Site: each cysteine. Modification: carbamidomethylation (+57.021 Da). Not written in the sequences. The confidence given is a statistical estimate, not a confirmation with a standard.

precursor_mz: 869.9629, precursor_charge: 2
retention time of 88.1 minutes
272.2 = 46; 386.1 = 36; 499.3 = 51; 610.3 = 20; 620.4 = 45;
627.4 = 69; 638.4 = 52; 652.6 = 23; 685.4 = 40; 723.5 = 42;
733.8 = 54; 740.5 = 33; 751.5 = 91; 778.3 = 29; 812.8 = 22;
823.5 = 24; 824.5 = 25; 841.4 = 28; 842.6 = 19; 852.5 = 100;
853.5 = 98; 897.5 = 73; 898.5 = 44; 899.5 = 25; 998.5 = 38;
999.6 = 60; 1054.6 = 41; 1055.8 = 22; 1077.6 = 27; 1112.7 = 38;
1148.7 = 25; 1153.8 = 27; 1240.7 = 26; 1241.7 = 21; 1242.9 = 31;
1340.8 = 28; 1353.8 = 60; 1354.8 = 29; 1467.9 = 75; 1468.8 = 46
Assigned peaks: [(272.2, "y2 +PR"), (499.3, "y4 +LN"), (627.4, "y5 +Q"), (740.5, "y6 +L"), (1054.6, "y9 +DQA"), (1153.8, "y10 +V"), (1353.8, "y12 +SL"), (685.4, "b7"), (999.6, "b10 +DQA"), (1112.7, "b11 +L"), (1240.7, "b12 +Q"), (1467.9, "b14 +LN"), (610.3, "y5-17"), (723.5, "y6-17"), (386.1, "b4 or y3"), (1241.7, "b12 M+1"), (1354.8, "y12 M+1"), (1468.8, "b14 M+1")]
Top hit: ADAQSLVDQALQLNPR (near certain)
Mods: none
Formula: C73H123N23O26
Error: +5.9 ppm
Bond coverage: 7 of 15
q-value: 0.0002
Precursor neutral mass: 1737.911 Da

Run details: Sample from Myxococcus xanthus DK 1622. Colony cells at interaction zone scraped from CTT agar, sonicated in PBS, reduced/alkylated, filter desalted, trypsin in-solution digest, ZipTip C18; nano-LC C18 (Reprosil) 120 min gradient, LTQ Orbitrap Velos Pro, DDA top10 CID. Sample details: strain: DK1622; material: colony cells from interaction zone; medium: CTT agar (1.5%); pairing: wild type with wild type (non-boundary); genotype: wild type. Cleaved with trypsin. The peptide ions were fragmented by CID; the mass spectrometer was LTQ Orbitrap Velos. Fragments were measured at unit resolution, so match them within 0.5 m/z.